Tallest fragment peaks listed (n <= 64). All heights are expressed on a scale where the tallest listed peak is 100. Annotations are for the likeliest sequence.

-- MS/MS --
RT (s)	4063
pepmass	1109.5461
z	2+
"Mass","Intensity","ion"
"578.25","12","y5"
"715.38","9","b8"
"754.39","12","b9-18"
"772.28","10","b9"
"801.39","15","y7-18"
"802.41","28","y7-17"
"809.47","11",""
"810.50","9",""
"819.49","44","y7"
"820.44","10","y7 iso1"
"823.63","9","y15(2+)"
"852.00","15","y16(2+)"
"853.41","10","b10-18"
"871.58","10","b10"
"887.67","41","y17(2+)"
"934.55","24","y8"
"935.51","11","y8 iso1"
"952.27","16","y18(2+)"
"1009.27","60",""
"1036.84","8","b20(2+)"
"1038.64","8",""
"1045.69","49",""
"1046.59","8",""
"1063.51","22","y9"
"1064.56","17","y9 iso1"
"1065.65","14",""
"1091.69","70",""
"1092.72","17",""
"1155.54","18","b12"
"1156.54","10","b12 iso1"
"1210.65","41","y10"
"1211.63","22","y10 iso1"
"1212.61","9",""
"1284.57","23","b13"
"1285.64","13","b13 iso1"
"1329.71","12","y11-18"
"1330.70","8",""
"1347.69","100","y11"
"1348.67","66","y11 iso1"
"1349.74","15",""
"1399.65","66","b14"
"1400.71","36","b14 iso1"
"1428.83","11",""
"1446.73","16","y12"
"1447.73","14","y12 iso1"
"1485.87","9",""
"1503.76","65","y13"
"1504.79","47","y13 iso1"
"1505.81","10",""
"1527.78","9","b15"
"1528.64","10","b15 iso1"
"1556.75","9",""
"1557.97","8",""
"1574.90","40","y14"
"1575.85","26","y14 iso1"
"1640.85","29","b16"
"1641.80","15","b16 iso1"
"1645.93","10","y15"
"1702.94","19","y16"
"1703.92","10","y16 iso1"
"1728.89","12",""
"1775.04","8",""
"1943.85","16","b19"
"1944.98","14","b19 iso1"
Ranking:
1. AMIEAGAAGVHFEDQLSSEKK: 99%
PTMs: none; Precursor error: +1.8 ppm; Bond coverage: 16 of 20; Source protein: Isocitrate lyase (HNR31_001611, A0A7W0BYS1); Order not shown by the fragments: A1-I3, S17-E19

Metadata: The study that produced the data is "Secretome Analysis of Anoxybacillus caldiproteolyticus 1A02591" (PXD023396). The sample under study is from Thermaerobacillus caldiproteolyticus. Sample details: strain: 1A02591; material: culture supernatant (secretome); medium: casein medium (0.3% casein, 0.2% yeast extract, artificial seawater, pH 7.5); time: 12 h growth at 55°C; extract: TCA/acetone precipitated proteins, trypsin digest; genome: JAEILW000000000. Enzyme used for proteolysis: trypsin. Setup: LTQ Orbitrap Elite, CID. Fragments were measured at unit resolution, so match them within 0.5 m/z.